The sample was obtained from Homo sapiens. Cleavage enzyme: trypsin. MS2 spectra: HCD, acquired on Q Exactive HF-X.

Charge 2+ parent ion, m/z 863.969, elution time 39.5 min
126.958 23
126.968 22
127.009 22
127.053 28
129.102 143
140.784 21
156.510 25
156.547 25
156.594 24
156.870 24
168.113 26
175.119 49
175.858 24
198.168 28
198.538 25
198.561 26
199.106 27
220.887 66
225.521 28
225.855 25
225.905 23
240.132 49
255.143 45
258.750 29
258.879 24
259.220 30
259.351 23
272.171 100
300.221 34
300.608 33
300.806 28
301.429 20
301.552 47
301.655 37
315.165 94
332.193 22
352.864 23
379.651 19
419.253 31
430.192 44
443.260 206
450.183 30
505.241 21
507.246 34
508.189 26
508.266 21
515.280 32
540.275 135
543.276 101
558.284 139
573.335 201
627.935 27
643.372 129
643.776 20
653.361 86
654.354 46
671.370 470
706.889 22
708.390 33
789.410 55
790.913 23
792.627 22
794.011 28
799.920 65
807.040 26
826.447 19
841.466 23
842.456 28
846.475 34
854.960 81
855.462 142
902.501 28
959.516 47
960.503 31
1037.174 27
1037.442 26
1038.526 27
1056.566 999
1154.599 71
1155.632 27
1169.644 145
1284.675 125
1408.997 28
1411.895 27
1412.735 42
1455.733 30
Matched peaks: 175.119: y1 | 272.171: y2 | 573.335: y5 | 789.410: y7 | 959.516: y9 | 1056.566: y10 | 1169.644: y11 | 1284.675: y12 | 706.889: y13^2 | 799.920: y15^2 | 315.165: b3 | 443.260: b4 | 558.284: b5 | 671.370: b6 | 1154.599: b11 | 255.143: y2-NH3 | 790.913: y15-H2O^2 | 168.113: b2-H2O | 540.275: b5-H2O | 653.361: b6-H2O | 643.372: a6 | 854.960: precursor-H2O^2 | 855.462: precursor-NH3^2 | 430.192: GEKD internal
First choice: KGEKDIPGLTDTTVPR
Confidence in the match: very strong, 99%
Close rivals: none found
Modified residues: none | Formula: C74H127N21O26 | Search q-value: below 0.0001 | From protein: Small ribosomal subunit protein eS6 (RPS6, P62753) | Position in protein: 116-131 | Taxon: Homo sapiens | Observed mass: 1725.923 Da